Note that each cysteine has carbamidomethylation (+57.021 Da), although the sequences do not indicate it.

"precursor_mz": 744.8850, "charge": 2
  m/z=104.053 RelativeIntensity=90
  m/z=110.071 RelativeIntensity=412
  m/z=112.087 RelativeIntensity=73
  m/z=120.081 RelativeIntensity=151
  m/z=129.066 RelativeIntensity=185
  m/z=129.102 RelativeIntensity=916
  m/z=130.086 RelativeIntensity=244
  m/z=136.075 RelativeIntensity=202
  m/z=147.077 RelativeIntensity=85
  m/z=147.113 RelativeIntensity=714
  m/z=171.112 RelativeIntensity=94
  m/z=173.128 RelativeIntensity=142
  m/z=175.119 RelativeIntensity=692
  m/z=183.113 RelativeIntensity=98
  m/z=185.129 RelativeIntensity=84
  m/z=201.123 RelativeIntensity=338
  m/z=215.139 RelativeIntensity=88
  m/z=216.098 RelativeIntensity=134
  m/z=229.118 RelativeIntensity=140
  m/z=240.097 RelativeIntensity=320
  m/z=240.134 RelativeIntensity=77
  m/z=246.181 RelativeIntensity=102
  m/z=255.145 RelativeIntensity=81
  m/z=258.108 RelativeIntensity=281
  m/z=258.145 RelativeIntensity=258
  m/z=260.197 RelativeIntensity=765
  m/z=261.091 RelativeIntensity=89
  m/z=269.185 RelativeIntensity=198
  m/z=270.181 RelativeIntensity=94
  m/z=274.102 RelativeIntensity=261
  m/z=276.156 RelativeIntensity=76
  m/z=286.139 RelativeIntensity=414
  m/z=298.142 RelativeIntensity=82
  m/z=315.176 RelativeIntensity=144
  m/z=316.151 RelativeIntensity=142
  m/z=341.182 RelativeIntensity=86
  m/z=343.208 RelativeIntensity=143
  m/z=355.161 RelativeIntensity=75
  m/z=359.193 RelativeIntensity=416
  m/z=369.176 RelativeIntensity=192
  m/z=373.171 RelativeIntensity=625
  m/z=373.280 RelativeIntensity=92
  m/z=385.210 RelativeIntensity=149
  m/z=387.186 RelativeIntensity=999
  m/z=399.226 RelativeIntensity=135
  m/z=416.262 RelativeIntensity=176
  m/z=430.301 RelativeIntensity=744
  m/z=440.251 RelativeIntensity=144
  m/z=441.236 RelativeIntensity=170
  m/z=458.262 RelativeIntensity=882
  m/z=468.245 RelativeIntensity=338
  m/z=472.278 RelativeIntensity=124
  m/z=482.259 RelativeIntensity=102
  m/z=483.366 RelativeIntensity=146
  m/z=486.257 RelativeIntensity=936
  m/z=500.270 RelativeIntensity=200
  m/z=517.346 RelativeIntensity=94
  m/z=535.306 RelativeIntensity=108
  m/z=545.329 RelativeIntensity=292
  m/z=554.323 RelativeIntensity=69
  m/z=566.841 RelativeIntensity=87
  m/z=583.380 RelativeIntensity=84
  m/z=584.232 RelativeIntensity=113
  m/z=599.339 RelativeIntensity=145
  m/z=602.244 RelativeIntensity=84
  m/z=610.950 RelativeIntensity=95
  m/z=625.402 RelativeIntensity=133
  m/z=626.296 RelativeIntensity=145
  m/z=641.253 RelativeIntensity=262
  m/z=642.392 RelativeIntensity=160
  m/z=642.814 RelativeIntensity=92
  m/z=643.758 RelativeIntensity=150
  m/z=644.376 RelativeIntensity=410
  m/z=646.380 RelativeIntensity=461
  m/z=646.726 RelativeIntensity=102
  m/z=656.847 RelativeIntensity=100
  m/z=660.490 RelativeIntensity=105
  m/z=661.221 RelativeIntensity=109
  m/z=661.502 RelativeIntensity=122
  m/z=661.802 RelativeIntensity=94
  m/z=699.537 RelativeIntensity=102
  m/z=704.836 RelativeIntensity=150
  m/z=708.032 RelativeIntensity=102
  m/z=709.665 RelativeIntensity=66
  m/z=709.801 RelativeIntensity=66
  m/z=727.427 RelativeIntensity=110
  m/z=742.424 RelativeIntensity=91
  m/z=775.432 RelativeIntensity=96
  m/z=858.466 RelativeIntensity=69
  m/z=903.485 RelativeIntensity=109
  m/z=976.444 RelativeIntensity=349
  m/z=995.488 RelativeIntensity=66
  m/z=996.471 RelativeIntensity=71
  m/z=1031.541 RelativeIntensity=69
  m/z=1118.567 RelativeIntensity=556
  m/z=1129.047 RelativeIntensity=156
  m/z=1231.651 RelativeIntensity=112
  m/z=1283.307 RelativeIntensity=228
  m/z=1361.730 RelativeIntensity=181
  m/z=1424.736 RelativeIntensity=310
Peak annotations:
  175.119 y1
  517.346 y4
  646.380 y5
  775.432 y6
  903.485 y7
  1031.541 y8
  1118.567 y9
  1231.651 y10
  258.108 b2
  240.097 b2-H2O
  112.087 immonium R-NH3
Best match: EQISQQEETIKR (90%)
PTMs: none; Calculated monoisotopic mass: 1487.7580 Da; Precursor mass error: -1.7 ppm; Bonds covered: 8 of 11; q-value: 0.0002; Protein match: Paramyosin (A0A3Q0KEE5); Organism: Schistosoma mansoni; Measured neutral mass: 1487.755 Da

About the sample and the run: Sample species: Schistosoma mansoni. Sample conditions: material: male posterior third (back end); time: adult, 45 days after mouse infection; sex: male. Digest: trypsin.